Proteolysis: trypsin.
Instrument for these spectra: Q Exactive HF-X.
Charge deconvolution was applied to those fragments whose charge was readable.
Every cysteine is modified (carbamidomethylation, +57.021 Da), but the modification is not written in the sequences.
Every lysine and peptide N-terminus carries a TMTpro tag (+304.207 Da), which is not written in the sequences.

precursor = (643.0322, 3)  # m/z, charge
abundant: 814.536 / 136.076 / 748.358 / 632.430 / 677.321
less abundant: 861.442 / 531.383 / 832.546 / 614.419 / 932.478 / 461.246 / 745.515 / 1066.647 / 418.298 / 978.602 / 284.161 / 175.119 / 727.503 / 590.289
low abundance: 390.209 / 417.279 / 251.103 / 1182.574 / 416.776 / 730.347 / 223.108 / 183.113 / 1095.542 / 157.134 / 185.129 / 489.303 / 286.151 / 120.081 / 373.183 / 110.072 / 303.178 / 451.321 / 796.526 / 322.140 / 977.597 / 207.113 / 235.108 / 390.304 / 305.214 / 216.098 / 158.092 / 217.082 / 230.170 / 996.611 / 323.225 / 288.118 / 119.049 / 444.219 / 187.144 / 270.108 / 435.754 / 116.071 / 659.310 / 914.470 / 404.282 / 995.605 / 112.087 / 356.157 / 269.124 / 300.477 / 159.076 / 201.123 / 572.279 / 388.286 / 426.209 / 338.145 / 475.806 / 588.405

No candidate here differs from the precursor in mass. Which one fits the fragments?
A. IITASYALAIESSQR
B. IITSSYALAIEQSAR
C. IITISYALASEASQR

Chosen: C (IITISYALASEASQR).

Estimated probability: 99%
Assigned peaks: 175.119: y1, 303.178: y2, 390.209: y3, 461.246: y4, 590.289: y5, 677.321: y6, 748.358: y7, 861.442: y8, 932.478: y9, 1095.542: y10, 1182.574: y11, 418.298: b1, 531.383: b2, 632.430: b3, 745.515: b4, 832.546: b5, 995.605: b6, 1066.647: b7, 158.092: y1-NH3, 286.151: y2-NH3, 373.183: y3-NH3, 444.219: y4-NH3, 572.279: y5-H2O, 659.310: y6-H2O, 730.347: y7-H2O, 914.470: y9-H2O, 614.419: b3-H2O, 727.503: b4-H2O, 814.536: b5-H2O, 977.597: b6-H2O, 390.304: a1, 157.134: internal-AL-CO, 159.076: internal-AS, 183.113: internal-IS-H2O, 185.129: internal-AL, 201.123: internal-IS, 207.113: internal-YA-CO, 216.098: internal-SQ, 217.082: internal-SE, 223.108: internal-SY-CO, 235.108: internal-YA, 251.103: internal-SY, 270.108: internal-ASE-H2O, 288.118: internal-ASE, 322.140: internal-SYA, 112.087: imm(R-NH3), 136.076: imm(Y), 305.214: tag ion